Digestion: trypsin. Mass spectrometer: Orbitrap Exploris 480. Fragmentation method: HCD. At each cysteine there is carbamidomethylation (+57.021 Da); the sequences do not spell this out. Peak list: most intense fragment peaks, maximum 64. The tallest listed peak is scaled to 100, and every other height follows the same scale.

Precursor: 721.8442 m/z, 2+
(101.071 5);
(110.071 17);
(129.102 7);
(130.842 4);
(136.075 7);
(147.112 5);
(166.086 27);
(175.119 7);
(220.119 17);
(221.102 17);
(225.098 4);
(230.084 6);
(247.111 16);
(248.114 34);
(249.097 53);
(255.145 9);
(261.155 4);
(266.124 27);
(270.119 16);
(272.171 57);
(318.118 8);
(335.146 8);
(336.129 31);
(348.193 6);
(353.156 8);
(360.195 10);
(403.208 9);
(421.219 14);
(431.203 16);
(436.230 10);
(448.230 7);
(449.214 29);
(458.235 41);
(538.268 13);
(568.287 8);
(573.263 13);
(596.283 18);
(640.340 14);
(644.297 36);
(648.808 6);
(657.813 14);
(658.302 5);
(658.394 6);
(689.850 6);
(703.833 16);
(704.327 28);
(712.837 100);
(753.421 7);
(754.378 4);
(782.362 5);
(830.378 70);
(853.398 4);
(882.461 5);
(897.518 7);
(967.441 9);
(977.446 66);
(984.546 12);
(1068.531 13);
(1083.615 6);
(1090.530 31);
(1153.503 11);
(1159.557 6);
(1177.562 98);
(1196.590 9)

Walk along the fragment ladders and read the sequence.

Since the precursor at m/z 721.8442 has charge 2+, its neutral mass is 1441.674 Da.

y-ion series, C-terminus onward, starting at 19.018 (water plus a proton):
y1 175.119: +156.101 = R
y2 272.171: +97.052 = P
y ion 458.235: +186.064 = tentatively W, or A + D, or E + G, order unknown
y ion 573.263: +115.028 = D
y ion 644.297: +71.034 = A
y ion 830.378: +186.081 = W
y ion 977.446: +147.068 = F
y ion 1090.530: +113.084 = L/I
y ion 1177.562: +87.032 = S
Mass difference, last y ion to MH+: 265.12 = tentatively H + Q, order unknown

b ladder, starting at 1.007 for a proton, read from the N-terminus:
b2 266.124: +265.117 = tentatively H + Q, order unknown
b3 353.156: +87.032 = S

What the steps support is (265.117 Da)SLFWAD(186.064 Da)PR; they leave the rest open. Each L may be isoleucine.

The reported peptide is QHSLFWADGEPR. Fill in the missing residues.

265.117: QH, 265.117 by calculation
186.064: GE, 186.064 by calculation
Calculated mass 1441.674 Da; observed 1441.674 Da.

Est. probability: 99%
What each peak is:
m/z 175.119: y1
m/z 272.171: y2
m/z 458.235: y4
m/z 573.263: y5
m/z 644.297: y6
m/z 830.378: y7
m/z 977.446: y8
m/z 1090.530: y9
m/z 1177.562: y10
m/z 657.813: y11(2+)
m/z 266.124: b2
m/z 353.156: b3
m/z 255.145: y2-17
m/z 1159.557: y10-18
m/z 648.808: y11-18(2+)
m/z 248.114: b2-18
m/z 249.097: b2-17
m/z 335.146: b3-18
m/z 336.129: b3-17
m/z 448.230: b4-18
m/z 449.214: b4-17
m/z 596.283: b5-17
m/z 782.362: b6-17
m/z 853.398: b7-17
m/z 967.441: b8-18
m/z 1153.503: b10-18
m/z 101.071: a1
m/z 712.837: precursor-18(2+)
m/z 225.098: internal HS
m/z 348.193: internal SLF
m/z 110.071: immonium H
Likely co-fragmented peptide: VM(ox)QGEEIGTLVHN (2+), giving b2 247.111, y2 270.119, y6 640.340, y7 753.421, y8 882.461, y10 1068.531, y11 1196.590